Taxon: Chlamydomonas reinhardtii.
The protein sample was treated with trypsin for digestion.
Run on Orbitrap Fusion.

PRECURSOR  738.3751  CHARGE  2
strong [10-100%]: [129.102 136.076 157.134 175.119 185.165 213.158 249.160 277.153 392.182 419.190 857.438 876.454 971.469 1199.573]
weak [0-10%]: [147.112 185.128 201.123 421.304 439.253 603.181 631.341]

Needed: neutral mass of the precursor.
By the relation M = (m/z − 1.00728) × 2, M is 1474.736 Da.

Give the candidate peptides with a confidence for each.
LYDINPELVEDR (high, 99%)

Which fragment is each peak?
imm(Y): 136.076
y1: 175.119
int(LV-CO): 185.165
int(LV): 213.158
a2: 249.160
b2: 277.153
b3: 392.182
y3: 419.190
int(PELV): 439.253
y5: 631.341
y7: 857.438
y8: 971.469
y10: 1199.573